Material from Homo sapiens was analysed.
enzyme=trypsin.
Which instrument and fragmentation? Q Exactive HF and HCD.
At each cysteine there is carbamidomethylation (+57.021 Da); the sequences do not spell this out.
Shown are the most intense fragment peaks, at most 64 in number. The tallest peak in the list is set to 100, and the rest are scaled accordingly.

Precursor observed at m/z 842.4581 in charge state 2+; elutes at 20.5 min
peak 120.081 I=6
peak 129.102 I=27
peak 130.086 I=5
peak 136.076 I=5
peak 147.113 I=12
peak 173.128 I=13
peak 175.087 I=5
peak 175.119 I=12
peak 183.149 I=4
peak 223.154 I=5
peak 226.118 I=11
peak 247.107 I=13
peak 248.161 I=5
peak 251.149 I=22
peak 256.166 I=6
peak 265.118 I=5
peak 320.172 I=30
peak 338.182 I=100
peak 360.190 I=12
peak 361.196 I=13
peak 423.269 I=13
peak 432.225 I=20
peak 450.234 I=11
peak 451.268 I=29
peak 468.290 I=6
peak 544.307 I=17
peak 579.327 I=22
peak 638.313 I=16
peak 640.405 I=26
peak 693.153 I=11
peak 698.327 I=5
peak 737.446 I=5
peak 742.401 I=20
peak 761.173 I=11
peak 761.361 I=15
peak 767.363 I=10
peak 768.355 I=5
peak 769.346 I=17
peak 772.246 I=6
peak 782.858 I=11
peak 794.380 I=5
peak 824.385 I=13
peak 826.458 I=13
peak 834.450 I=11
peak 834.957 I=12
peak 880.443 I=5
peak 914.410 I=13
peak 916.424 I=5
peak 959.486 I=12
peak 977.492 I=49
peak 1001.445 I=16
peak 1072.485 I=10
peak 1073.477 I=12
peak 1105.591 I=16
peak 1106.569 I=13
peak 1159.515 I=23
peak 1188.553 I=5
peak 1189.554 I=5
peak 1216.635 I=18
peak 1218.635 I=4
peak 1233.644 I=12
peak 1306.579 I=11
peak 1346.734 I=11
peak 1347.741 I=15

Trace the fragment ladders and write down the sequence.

For precursor m/z 842.4581 and charge 2+: neutral mass 1682.902 Da.

From a start of water plus a proton (19.018), the y ions read from the C-terminal end:
y1 147.113: +128.095 = K
y2 248.161: +101.048 = T
y 450.234: +202.073 = a gap (could be A + M, or D + S, in either order)
y 638.313: +188.079 = a gap (could be G + M, or S + T, in either order)
y 767.363: +129.050 = E
y 880.443: +113.080 = L/I
y 977.492: +97.049 = P
y 1105.591: +128.099 = K
y 1233.644: +128.053 = Q
y 1346.734: +113.090 = L/I
Beyond the last y ion, up to the whole peptide (MH+): 337.17 = a gap that this step does not resolve

Reading the b ions from the N-terminus, with a proton (1.007) as the start:
b 338.182: +337.175 = a gap that this step does not resolve
b 451.268: +113.086 = L/I
b 579.327: +128.059 = Q

These singly charged ions give only part of the sequence: (337.175 Da)LQKPLE(188.079 Da)(202.073 Da)TK. L = Leu or Ile.

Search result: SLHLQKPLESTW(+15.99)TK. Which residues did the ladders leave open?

SLH accounts for the 337.175 gap (calc. 337.175).
ST accounts for the 188.079 gap (calc. 188.080).
W(+15.99) accounts for the 202.073 gap (calc. 202.074).
The whole peptide comes to 1682.899 Da, against 1682.902 measured.

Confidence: high
Fragment assignments:
- y1+, 147.113
- y2+, 248.161
- y3+, 450.234
- y5+, 638.313
- y6+, 767.363
- y7+, 880.443
- y8+, 977.492
- y9+, 1105.591
- y10+, 1233.644
- y11+, 1346.734
- y12++, 742.401
- b3+, 338.182
- b4+, 451.268
- b5+, 579.327
- y1-H2O+, 129.102
- y1-NH3+, 130.086
- y3-H2O+, 432.225
- y8-H2O+, 959.486
- y10-NH3+, 1216.635
- b3-H2O+, 320.172
- a2+, 173.128
- a4+, 423.269
- int LH-CO, 223.154
- int LH, 251.149
- y11+ M+1, 1347.741